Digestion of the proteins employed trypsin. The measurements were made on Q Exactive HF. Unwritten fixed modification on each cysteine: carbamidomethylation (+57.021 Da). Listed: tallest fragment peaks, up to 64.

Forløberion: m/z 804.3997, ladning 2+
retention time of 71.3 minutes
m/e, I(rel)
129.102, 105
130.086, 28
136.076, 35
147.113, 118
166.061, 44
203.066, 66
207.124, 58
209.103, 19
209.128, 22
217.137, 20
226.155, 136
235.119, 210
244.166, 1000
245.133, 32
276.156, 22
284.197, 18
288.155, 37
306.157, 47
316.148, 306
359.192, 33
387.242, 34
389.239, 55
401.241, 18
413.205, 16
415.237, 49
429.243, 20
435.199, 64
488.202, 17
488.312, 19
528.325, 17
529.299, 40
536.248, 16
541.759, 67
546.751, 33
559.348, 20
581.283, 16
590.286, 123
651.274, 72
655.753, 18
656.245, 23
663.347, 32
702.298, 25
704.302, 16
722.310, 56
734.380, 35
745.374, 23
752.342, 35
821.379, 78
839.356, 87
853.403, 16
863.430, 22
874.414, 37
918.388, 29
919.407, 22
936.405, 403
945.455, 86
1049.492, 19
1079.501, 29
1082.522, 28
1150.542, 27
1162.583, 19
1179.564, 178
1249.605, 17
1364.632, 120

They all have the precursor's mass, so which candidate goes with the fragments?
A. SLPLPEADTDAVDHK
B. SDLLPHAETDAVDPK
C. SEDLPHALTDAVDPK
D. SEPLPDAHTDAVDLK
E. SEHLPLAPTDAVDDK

It's B: SDLLPHAETDAVDPK. Looking at matched b and y ions, we get 1 for A, 20 for B, 10 for C, 1 for D and 1 for E.

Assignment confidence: near certain
Fragment matches: 244.17 (y2), 316.15 (b3), 235.12 (int. PH), 1179.56 (y11), 226.16 (y2-H2O), 590.29 (y11++), 1364.63 (b13), 147.11 (y1), 129.10 (y1-H2O), 945.46 (y9), 651.27 (int. PHAETD), 541.76 (y10++), 203.07 (b2), 435.20 (int. PHAE), 207.12 (int. PH-CO), 306.16 (int. PHA), 529.30 (y5), 288.16 (a3), 874.41 (y8), 734.38 (b7), 359.19 (y3), 663.35 (b6), 1079.50 (b10), 1082.52 (y10), 130.09 (y1-NH3), 1150.54 (b11), 745.37 (y7), 863.43 (b8), 209.10 (int. HA), 1249.61 (b12), 581.28 (y11-H2O++), 536.25 (int. PHAET)